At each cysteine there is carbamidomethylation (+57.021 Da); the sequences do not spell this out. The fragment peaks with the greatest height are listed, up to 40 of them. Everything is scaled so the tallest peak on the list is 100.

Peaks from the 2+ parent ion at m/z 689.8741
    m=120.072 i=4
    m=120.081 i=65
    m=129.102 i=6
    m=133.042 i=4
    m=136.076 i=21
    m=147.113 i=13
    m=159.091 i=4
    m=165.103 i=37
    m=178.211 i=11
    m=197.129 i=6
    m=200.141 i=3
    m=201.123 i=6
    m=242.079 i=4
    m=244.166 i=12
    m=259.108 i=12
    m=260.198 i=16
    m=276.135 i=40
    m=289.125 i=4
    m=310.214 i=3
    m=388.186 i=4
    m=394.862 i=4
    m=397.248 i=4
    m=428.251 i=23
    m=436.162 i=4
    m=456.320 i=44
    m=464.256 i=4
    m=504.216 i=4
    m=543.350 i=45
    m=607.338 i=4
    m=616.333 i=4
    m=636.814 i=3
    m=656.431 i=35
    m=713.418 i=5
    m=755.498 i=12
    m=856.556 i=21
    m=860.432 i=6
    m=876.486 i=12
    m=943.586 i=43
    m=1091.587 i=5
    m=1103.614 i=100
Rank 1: FQCSTVISPVLK
Reliability: 99%
Modified residues: only the fixed ones | Calculated mass: 1377.7326 Da | Precursor mass error: +0.7 ppm | Explained intensity: 74% | Bonds covered: 10 of 11 | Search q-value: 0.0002 | Taxon: Trichoplusia ni | Neutral mass: 1377.734 Da | Order taken from the database: P9-V10
Ions assigned:
    m=120.072 i=4 = n/a
    m=120.081 i=65 = immonium F
    m=129.102 i=6 = y1-H2O
    m=133.042 i=4 = immonium C(cam)
    m=136.076 i=21 = n/a
    m=147.113 i=13 = y1
    m=159.091 i=4 = n/a
    m=165.103 i=37 = n/a
    m=178.211 i=11 = n/a
    m=197.129 i=6 = internal PV
    m=200.141 i=3 = n/a
    m=201.123 i=6 = internal TV
    m=242.079 i=4 = n/a
    m=244.166 i=12 = n/a
    m=259.108 i=12 = b2-NH3
    m=260.198 i=16 = y2
    m=276.135 i=40 = b2
    m=289.125 i=4 = n/a
    m=310.214 i=3 = internal PVL
    m=388.186 i=4 = n/a
    m=394.862 i=4 = n/a
    m=397.248 i=4 = internal VISP
    m=428.251 i=23 = n/a
    m=436.162 i=4 = b3
    m=456.320 i=44 = y4
    m=464.256 i=4 = n/a
    m=504.216 i=4 = n/a
    m=543.350 i=45 = y5
    m=607.338 i=4 = y11-H2O^2
    m=616.333 i=4 = y11^2
    m=636.814 i=3 = n/a
    m=656.431 i=35 = y6
    m=713.418 i=5 = n/a
    m=755.498 i=12 = y7
    m=856.556 i=21 = y8
    m=860.432 i=6 = n/a
    m=876.486 i=12 = n/a
    m=943.586 i=43 = y9
    m=1091.587 i=5 = n/a
    m=1103.614 i=100 = y10

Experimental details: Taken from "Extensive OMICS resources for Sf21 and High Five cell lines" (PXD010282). Species in the dataset: Spodoptera frugiperda and Trichoplusia ni. The proteins underwent trypsin digestion. These are deconvoluted peaks, so an ion of higher charge, the precursor included, can appear at its 1+ m/z.